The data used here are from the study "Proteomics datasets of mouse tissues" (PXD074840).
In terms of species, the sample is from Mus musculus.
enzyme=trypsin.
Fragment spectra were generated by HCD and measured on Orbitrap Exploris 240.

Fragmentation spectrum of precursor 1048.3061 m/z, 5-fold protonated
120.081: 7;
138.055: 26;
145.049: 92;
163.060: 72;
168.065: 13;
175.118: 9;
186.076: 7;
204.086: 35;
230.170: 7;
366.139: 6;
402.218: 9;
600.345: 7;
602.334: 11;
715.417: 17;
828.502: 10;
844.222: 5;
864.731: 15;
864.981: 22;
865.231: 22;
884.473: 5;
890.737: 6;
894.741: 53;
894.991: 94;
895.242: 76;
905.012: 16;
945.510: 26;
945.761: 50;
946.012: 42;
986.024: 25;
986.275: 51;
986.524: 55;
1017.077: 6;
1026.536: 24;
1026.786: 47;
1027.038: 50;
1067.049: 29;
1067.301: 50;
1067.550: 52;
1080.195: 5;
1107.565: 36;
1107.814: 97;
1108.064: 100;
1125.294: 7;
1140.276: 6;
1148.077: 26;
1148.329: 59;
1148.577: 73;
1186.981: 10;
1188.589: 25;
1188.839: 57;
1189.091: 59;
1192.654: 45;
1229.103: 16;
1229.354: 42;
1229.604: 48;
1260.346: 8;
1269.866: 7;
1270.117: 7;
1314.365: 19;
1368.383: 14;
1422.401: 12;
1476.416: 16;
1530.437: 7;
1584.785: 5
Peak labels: 894.991: Y1++++ isotope, 895.242: Y1++++ 2nd isotope, 986.524: Y3++++ 2nd isotope, 894.741: Y1++++, 1067.550: Y5++++ 2nd isotope, 986.275: Y3++++ isotope, 1027.038: Y4++++ 2nd isotope, 945.761: Y2++++ isotope, 1067.301: Y5++++ isotope, 1026.786: Y4++++ isotope, 1192.654: Y1+++, 946.012: Y2++++ 2nd isotope, 204.086: HexNAc, 1067.049: Y5++++, 138.055: HexNAc fragment, 945.510: Y2++++, 986.024: Y3++++, 1026.536: Y4++++, 1314.365: Y3+++, 715.417: b(5), 905.012: b(12)++, 1368.383: Y4+++, 168.065: HexNAc-2H2O, 1422.401: Y5+++, 602.334: b(4), 828.502: b(6), 402.218: b(2), 175.118: y(1), 1260.346: Y2+++, 120.081: imm F, 186.076: HexNAc-H2O, 230.170: intact tag, 600.345: y(6), 366.139: HexHexNAc
Assignment: (+229.16)-GDSLIIFVDFK(+229.16)DLTHLN(+1864.63)RTEVPASAR, 90%
Modifications: a TMT 6/10/11-plex tag on the N-terminus, a TMT 6/10/11-plex tag on K11 and an N-glycan of composition HexNAc2Hex9 on N17
Monoisotopic mass: 5236.4949 Da
Error: -0.1 ppm
Explained intensity: 51%
Protein match: Meprin A subunit alpha (Mep1a, P28825)
Measured neutral mass: 5236.494 Da
Residues whose order the peaks leave open: G1-D2, S3-L4, F7-D12, L13-E20, V21-A25